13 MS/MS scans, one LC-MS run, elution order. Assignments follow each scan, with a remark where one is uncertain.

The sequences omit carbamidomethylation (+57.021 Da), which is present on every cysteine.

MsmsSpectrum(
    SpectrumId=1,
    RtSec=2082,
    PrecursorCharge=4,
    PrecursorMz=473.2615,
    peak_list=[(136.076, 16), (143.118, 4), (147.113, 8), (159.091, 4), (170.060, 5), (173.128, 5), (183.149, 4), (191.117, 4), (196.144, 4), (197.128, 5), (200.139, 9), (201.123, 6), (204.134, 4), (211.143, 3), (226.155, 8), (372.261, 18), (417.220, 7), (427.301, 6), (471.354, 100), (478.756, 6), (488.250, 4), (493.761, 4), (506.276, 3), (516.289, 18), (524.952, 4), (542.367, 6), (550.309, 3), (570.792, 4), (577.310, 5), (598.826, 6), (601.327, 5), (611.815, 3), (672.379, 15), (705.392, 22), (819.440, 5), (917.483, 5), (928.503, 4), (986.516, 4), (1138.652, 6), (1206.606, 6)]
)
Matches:
1. FAVHRISAEEAAYKLGK, 0.90
Modifications: none; Monoisotopic mass: 1889.0159 Da; Neutral mass: 1889.017 Da; Stretches of unproven order: F1-V3, H4-E9, A11-L15
Ion assignments: 136.076: imm Y | 147.113: y1 | 427.301: y4-H2O | 204.134: y2 | 570.792: b10(2+) | 524.952: y14(3+) | 191.117: a2 | 506.276: b9(2+)

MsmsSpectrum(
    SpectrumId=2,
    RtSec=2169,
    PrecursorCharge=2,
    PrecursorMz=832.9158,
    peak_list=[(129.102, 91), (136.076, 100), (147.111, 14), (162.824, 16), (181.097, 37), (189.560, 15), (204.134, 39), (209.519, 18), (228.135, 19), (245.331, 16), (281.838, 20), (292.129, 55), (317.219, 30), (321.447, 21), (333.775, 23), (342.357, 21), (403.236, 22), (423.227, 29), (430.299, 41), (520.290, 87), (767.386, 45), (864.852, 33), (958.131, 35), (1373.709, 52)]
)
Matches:
1. YQTNSLNNQGDLIGK, 0.90
Modifications: none; Monoisotopic mass: 1663.8166 Da; Source protein: Amidotransferase (CAALFM_C205590CA, Q59T45); Location: 284-298; Neutral mass: 1663.817 Da; Stretches of unproven order: Y1-Q2, T3-D11
Ion assignments: 136.076: imm Y | 129.102: y1-H2O | 292.129: b2 | 1373.709: y13 | 430.299: y4 | 204.134: y2 | 317.219: y3 | 147.111: y1

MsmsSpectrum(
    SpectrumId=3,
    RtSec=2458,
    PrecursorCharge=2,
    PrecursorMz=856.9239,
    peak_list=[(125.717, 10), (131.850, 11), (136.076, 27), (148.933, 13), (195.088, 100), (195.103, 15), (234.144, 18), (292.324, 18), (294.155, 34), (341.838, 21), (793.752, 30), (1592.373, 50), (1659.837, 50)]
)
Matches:
1. GHVSQNAAFQYYLSK, 0.60
2. other, 0.40
Neutral mass: 1711.833 Da
Ion assignments: 195.088: b2 | 294.155: b3 | 136.076: imm Y | 234.144: y2

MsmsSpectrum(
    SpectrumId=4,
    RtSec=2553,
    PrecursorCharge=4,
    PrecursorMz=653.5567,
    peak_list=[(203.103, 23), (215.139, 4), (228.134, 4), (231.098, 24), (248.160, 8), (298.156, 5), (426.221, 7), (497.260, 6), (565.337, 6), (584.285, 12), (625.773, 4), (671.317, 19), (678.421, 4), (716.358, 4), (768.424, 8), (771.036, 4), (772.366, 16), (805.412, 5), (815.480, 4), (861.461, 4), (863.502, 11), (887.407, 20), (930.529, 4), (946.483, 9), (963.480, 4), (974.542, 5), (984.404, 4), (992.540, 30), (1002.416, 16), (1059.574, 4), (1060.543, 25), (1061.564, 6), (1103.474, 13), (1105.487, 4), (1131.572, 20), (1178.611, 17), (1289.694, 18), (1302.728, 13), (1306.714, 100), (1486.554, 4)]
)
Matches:
1. TEAPIRLTYNSDFTDDTSSAHNR, 0.90
Modifications: none; Monoisotopic mass: 2610.1946 Da; Source protein: Small ribosomal subunit protein mS35 (CAALFM_C103280WA, Q5AI30); Location: 156-178; Neutral mass: 2610.198 Da; Stretches of unproven order: T1-E2, A3-D12, H21-R23
Ion assignments: 231.098: b2 | 203.103: a2 | 887.407: y8 | 671.317: y6 | 772.366: y7 | 1002.416: y9 | 1103.474: y10 | 584.285: y5 | 426.221: y3 | 497.260: y4 | 805.412: b14(2+) | 625.773: y11(2+) | 984.404: y9-H2O
Likely co-fragmented peptide: KWEGQIGFITK, 2+, precursor 653.86. Ions: 248.160: y2 | 565.337: y5 | 678.421: y6 | 863.502: y8 | 946.483: b8 | 992.540: y9

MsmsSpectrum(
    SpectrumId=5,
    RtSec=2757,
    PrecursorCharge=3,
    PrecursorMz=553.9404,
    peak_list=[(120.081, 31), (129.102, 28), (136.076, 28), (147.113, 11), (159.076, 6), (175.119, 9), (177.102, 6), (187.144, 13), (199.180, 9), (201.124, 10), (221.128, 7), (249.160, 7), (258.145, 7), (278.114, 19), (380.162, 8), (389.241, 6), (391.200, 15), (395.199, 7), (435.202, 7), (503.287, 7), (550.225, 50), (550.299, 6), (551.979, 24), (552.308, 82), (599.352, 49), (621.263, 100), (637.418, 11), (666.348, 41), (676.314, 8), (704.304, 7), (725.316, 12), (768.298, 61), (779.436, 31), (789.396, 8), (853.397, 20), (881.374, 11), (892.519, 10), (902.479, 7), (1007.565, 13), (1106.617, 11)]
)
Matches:
1. RYDDAM(ox)IIYNIEK, 0.99
Modifications: oxidation on M6; Monoisotopic mass: 1658.7974 Da; Source protein: Transcriptional regulator HMO1 (HMO1, Q59PR9); Location: 144-156; Neutral mass: 1658.799 Da; Stretches of unproven order: R1-D3, I11-E12
Ion assignments: 621.263: b5 | 768.298: b6 | 550.225: b4 | 666.348: y5 | 779.436: y6 | 136.076: imm Y | 129.102: y1-H2O | 278.114: internal-YN | 391.200: internal-IYN | 147.113: y1 | 881.374: b7 | 892.519: y7 | 258.145: y2-H2O | 435.202: b3 | 503.287: y4 | 704.304: b6-CH4SO | 389.241: y3

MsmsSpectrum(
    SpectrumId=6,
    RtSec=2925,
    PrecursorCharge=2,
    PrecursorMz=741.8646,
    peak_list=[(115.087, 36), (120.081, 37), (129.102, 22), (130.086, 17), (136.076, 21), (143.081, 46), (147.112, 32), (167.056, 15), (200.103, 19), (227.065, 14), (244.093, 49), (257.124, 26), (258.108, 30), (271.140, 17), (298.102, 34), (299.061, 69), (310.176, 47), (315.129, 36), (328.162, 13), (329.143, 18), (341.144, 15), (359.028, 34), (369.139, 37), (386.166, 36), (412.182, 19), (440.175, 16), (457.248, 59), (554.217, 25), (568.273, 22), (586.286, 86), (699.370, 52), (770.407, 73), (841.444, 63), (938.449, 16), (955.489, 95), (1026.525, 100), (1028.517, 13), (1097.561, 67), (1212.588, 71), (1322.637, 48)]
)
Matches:
1. AAQDAANAAIEFYK, 0.99
Modifications: none; Monoisotopic mass: 1481.7151 Da; Source protein: Transcriptional regulator HMO1 (HMO1, Q59PR9); Location: 21-34; Neutral mass: 1481.715 Da; Stretches of unproven order: none
Ion assignments: 1026.525: y9 | 955.489: y8 | 586.286: y4 | 770.407: y6 | 1212.588: y11 | 1097.561: y10 | 841.444: y7 | 457.248: y3 | 699.370: y5 | 244.093: internal-QD | 1322.637: y12-H2O | 310.176: y2 | 143.081: b2 | 120.081: imm F | 369.139: b4-NH3 | 115.087: a2 | 386.166: b4 | 315.129: internal-AQD | 147.112: y1 | 258.108: internal-DAA | 257.124: internal-AAN | 129.102: y1-H2O | 568.273: y4-H2O | 136.076: imm Y | 200.103: internal-AQ | 271.140: b3 | 130.086: y1-NH3 | 440.175: b5-NH3 | 328.162: internal-AANA

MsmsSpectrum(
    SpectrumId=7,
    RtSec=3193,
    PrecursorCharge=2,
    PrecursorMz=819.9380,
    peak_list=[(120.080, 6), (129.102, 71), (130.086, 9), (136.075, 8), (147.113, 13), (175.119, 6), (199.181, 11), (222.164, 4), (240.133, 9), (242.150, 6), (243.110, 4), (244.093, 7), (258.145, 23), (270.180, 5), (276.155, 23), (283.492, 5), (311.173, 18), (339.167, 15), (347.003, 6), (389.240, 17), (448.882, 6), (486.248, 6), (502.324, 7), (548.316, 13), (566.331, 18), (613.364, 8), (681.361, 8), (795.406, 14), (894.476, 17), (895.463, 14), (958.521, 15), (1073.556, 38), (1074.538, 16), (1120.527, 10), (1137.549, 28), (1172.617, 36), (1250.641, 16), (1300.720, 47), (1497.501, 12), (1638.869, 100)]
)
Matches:
1. (pyro)-QAGVKVDNVDQLIEK, 0.99
Modifications: cyclisation to pyroglutamate on the N-terminus; Monoisotopic mass: 1637.8625 Da; Source protein: Probable electron transfer flavoprotein subunit beta (CAALFM_CR09510CA, A0A1D8PTZ6); Location: 245-259; Neutral mass: 1637.861 Da; Stretches of unproven order: Q1-V4, D10-Q11
Ion assignments: 1638.869: precursor | 129.102: y1-H2O | 1300.720: y11 | 1073.556: y9 | 1172.617: y10 | 1137.549: b11 | 276.155: y2 | 258.145: y2-H2O | 566.331: b6 | 311.173: a4 | 894.476: b9 | 389.240: y3 | 1250.641: b12 | 339.167: b4 | 958.521: y8 | 795.406: b8 | 548.316: b6-H2O | 147.113: y1 | 1120.527: b11-NH3 | 130.086: y1-NH3 | 681.361: b7 | 613.364: y5-NH3 | 502.324: y4 | 244.093: internal-DQ | 242.150: internal-QL

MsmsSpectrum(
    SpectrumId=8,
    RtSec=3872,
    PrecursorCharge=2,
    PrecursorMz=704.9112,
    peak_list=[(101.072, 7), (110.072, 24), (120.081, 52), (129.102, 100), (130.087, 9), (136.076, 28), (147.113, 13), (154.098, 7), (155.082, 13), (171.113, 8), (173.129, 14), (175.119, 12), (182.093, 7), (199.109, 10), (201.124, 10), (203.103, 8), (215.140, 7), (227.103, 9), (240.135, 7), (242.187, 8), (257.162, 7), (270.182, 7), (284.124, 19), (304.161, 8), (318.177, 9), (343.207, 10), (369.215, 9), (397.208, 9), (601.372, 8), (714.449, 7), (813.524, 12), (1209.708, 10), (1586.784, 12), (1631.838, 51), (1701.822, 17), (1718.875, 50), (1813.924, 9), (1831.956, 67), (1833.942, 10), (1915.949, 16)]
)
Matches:
1. QAPEGIVIALVGNK, 0.90
Modifications: none; Monoisotopic mass: 1407.8086 Da; Source protein: Rab family GTPase (YPT52, A0A1D8PFT9); Location: 115-128; Neutral mass: 1407.808 Da; Stretches of unproven order: Q1-A2, P3-I6, A9-V11, G12-N13
Ion assignments: 129.102: y1-H2O | 147.113: y1 | 813.524: y8 | 1209.708: y12 | 318.177: y3 | 130.087: y1-NH3 | 601.372: y6 | 714.449: y7 | 182.093: b2-H2O | 101.072: a1

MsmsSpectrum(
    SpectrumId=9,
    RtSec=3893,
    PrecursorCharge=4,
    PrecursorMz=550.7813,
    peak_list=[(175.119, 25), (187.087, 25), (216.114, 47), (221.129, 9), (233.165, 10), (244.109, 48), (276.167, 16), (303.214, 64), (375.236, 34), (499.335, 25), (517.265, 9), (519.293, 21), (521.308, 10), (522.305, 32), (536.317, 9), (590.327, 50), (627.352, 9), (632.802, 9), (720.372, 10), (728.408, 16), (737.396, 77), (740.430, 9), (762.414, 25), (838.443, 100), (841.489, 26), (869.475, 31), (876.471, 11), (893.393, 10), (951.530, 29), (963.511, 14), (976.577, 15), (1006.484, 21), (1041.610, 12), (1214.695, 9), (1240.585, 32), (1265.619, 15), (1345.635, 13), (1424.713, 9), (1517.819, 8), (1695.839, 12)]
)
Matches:
1. GWLFDNKDSSVLTFATDKR, 0.90
Modifications: none; Monoisotopic mass: 2199.0960 Da; Source protein: Pyridoxamine 5'-phosphate oxidase Alr4036 family FMN-binding domain-containing protein (CAALFM_C703200CA, A0A1D8PRA8); Location: 55-73; Neutral mass: 2199.096 Da; Stretches of unproven order: G1-W2, L3-V11, T16-D17
Ion assignments: 838.443: y7 | 737.396: y6 | 303.214: y2 | 590.327: y5 | 244.109: b2 | 216.114: a2 | 951.530: y8 | 175.119: y1 | 519.293: y4 | 1345.635: b12-NH3 | 720.372: y6-NH3
Likely co-fragmented peptide: ELREVIELPLKNPELFTR, 4+, precursor 549.81. Ions: 276.167: y2 | 536.317: y4 | 740.430: b6 | 762.414: y6 | 869.475: b7 | 1214.695: y10

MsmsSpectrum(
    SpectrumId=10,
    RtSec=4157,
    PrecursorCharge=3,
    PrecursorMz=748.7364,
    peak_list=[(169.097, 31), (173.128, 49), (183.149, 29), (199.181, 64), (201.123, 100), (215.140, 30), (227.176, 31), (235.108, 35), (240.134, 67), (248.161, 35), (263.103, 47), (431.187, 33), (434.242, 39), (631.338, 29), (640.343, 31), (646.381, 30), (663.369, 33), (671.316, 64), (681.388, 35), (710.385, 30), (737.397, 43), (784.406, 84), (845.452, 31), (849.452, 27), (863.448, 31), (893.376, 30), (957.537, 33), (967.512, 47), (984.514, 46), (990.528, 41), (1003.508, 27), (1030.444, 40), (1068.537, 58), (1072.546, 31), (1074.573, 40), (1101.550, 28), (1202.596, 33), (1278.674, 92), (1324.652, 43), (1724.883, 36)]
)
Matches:
1. LINTPAAPSTPLTQEYLWTK, 0.90
Modifications: none; Monoisotopic mass: 2243.1838 Da; Source protein: Pyruvate decarboxylase (PDC11, P83779); Location: 357-376; Neutral mass: 2243.187 Da; Stretches of unproven order: N3-A7, P8-T10, P11-L12, T13-E15, Y16-L17, T19-K20
Ion assignments: 1278.674: y10 | 240.134: internal-PAA | 199.181: a2 | 1068.537: y8 | 434.242: y3 | 681.388: b7 | 248.161: y2 | 227.176: b2 | 710.385: y5

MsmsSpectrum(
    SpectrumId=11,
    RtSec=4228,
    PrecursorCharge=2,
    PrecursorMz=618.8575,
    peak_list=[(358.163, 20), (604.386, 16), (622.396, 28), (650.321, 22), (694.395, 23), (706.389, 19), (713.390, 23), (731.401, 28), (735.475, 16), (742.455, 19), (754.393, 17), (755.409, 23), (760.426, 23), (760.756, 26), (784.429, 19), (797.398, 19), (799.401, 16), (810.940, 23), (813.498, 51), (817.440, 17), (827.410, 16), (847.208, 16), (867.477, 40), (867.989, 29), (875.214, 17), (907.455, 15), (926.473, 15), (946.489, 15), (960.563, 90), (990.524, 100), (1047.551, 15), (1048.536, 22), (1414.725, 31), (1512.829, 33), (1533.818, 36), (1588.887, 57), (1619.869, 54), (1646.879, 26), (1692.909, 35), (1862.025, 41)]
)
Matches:
1. YLFALNQLVR, 0.90
Modifications: none; Monoisotopic mass: 1235.7026 Da; Source protein: Methionine aminopeptidase 2 (MAP2, Q59LF9); Location: 396-405; Neutral mass: 1235.700 Da; Stretches of unproven order: Y1-L2, L5-R10
Ion assignments: 960.563: y8 | 813.498: y7 | 742.455: y6 | 946.489: b8-NH3

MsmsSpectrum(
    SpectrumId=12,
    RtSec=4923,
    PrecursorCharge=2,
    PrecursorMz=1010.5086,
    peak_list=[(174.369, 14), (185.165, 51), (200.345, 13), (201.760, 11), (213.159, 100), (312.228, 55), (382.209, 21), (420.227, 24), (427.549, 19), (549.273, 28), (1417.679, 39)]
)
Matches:
1. VLVLSTGFFSDSFAECLK, 0.60
2. other, 0.40
Neutral mass: 2019.003 Da
Ion assignments: 213.159: b2 | 312.228: b3 | 185.165: a2 | 549.273: y4 | 420.227: y3

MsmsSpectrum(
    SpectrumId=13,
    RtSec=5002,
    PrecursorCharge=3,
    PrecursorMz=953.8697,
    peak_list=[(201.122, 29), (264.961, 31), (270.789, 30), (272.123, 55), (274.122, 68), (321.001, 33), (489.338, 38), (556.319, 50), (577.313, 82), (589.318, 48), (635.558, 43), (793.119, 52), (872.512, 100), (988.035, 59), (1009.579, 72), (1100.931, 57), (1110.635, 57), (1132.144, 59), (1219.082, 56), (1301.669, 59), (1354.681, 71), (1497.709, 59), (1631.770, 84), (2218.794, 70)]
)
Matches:
1. AAEVLLDNNAKDVIAIVTHGILSGNAIK, 0.60
2. other, 0.40
Neutral mass: 2858.587 Da
Ion assignments: 872.512: y9 | 1009.579: y10 | 1132.144: y22(2+) | 1110.635: y11 | 272.123: b3

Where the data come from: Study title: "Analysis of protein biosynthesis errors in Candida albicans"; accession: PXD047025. The sample was prepared from Candida albicans. The sample: strain: T0; genotype: wild type; material: cells; medium: YPD; time: exponential phase (OD 1.0-1.5). Proteolysis: trypsin. The instrument was Q Exactive.